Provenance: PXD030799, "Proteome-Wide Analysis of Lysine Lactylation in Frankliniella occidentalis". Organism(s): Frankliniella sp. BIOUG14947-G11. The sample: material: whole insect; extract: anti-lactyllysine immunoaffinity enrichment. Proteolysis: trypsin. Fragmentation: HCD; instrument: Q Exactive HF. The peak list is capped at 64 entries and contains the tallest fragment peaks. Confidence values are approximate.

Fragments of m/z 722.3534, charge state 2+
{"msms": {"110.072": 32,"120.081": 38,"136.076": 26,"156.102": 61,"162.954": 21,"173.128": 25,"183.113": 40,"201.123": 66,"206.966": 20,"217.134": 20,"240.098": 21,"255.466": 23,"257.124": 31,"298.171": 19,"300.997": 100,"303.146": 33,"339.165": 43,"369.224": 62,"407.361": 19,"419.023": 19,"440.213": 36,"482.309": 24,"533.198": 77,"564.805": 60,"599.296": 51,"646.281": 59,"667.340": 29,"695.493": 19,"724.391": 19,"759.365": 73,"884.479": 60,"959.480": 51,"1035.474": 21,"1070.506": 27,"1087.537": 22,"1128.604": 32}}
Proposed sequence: EVQQK(lac)LIDDHF
Confidence: high, 90%
Chemical formula: C64H98N16O22; Calculated monoisotopic mass: 1442.7042 Da; Explained intensity: 46%; Order not shown by the fragments: E1-Q3, H10-F11
Peak assignments:
* 533.198 = y4
* 759.365 = y6
* 201.123 = a2
* 646.281 = y5
* 599.296 = y9-H2O(2+)
* 959.480 = y7
* 339.165 = b3-H2O
* 120.081 = Imm-F
* 303.146 = y2
* 110.072 = Imm-H
* 257.124 = int QQ
* 667.340 = b5-H2O
* 1070.506 = y8-NH3
* 1087.537 = y8